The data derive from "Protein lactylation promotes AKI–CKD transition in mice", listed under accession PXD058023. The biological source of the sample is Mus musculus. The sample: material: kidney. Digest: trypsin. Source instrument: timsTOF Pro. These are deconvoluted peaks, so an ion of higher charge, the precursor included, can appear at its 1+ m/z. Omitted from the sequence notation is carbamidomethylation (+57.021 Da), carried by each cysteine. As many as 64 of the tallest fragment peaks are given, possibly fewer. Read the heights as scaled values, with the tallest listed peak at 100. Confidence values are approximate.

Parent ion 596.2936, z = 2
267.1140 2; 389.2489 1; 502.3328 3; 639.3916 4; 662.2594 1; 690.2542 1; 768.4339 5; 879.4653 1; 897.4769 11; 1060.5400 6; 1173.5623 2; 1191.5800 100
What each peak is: 1191.58 = parent, 897.48 = y6, 1060.54 = y7, 768.43 = y5, 639.39 = y4, 502.33 = y3, 267.11 = a2, 690.25 = b5, 662.26 = a5, 389.25 = y2, 879.47 = y6-H2O
Match: MYEEHLK(hib)R (90%)
Formula: C52H82N14O16S
Theoretical neutral mass: 1190.5754 Da
Mass error: -2.3 ppm
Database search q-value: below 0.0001
Order taken from the database: K7-R8